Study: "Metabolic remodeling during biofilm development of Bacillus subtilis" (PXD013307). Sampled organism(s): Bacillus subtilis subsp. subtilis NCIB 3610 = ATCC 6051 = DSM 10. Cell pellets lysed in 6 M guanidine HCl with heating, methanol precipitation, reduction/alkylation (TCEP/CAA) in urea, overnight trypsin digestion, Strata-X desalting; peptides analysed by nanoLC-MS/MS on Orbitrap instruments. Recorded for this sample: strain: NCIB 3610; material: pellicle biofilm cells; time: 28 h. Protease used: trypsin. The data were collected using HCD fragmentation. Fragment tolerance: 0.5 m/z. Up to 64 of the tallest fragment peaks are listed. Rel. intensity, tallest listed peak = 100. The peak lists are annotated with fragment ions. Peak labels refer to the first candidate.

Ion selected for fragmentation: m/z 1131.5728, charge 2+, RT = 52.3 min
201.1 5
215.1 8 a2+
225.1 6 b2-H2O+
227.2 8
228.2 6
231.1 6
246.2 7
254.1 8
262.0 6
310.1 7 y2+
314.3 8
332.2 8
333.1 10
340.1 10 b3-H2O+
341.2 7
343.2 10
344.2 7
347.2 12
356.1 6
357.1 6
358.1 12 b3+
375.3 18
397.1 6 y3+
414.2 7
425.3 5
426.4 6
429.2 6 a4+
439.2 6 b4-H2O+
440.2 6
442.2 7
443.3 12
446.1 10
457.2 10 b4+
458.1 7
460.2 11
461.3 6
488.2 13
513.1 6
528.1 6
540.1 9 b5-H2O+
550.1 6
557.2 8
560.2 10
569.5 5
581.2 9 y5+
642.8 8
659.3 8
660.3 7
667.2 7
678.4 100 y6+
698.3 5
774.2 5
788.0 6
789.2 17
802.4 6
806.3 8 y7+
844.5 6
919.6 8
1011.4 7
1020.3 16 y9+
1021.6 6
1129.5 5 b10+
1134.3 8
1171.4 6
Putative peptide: EIDVTDDEVIITIQPPSSYK
Chance of being right: 0.99
Modified residues: none
Elemental formula: C100H160N22O37
Error: -0.2 ppm
Explained intensity: 37%
Backbone bonds with an ion: 9 of 19
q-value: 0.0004
Protein match: ESX secretion system protein YukC (yukC, P71070)
Organism: Bacillus subtilis